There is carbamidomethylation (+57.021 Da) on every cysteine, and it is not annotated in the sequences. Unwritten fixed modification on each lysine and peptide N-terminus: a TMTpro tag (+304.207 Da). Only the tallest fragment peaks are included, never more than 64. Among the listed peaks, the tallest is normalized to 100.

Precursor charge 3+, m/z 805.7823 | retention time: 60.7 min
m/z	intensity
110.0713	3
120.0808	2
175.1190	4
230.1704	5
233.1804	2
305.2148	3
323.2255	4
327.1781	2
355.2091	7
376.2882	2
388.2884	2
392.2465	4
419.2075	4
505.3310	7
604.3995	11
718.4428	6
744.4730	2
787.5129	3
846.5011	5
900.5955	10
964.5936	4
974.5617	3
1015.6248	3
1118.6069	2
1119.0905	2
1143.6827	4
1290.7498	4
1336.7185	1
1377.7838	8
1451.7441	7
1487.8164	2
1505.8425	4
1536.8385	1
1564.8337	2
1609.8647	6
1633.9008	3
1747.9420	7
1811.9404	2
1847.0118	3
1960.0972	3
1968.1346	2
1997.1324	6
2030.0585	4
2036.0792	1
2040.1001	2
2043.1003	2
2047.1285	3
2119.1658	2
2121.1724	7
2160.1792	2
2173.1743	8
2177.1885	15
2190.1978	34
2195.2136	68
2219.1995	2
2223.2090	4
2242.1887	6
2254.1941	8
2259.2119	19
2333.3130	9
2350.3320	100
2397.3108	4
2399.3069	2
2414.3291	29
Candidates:
  SLVNQQSFQDIKPM[+15.9949]R (prob. 0.85)
  SLVNQQSFQDIKP[+15.9949]MR (prob. 0.05)
The peaks do not settle the modification site.
Mods: oxidation on M14 | Calculated monoisotopic mass: 2414.3237 Da | Error: +0.6 ppm | Intensity explained: 27% | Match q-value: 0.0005 | Observed mass: 2414.325 Da | Peptide ends: one end was not made by the enzyme
Peaks accounted for (best match): imm(F) 120.08, y1 175.12, whole tag 305.21, y3-CH4SO 355.21, b1 392.25, y3 419.21, b2 505.33, b3 604.40, b4 718.44, y4-CH4SO 787.51, b5 846.50, y5-CH4SO 900.60, y5 964.59, b6 974.56, y6-CH4SO 1015.62, y7-CH4SO 1143.68, y8-CH4SO 1290.75, b9 1336.72, y9-CH4SO 1377.78, b10 1451.74, y10-CH4SO 1505.84, a11 1536.84, b11 1564.83, y11-CH4SO 1633.90, y12-CH4SO 1747.94, y12 1811.94, y13-CH4SO 1847.01, y14-CH4SO 1960.10, b12 1997.13, b14-H2O 2223.21

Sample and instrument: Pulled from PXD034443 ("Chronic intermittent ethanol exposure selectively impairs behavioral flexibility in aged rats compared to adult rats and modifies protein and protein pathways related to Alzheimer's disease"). Organism of origin: Rattus norvegicus. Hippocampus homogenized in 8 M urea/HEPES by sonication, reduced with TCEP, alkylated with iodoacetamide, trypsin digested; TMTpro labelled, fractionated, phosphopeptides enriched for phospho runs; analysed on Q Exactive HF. Sample conditions: material: hippocampus; time: young adult (8 weeks old at start); tmt mix: ethanol gavage and water gavage rats; fraction: 10. Protein digestion was performed with trypsin. The instrument was Q Exactive HF.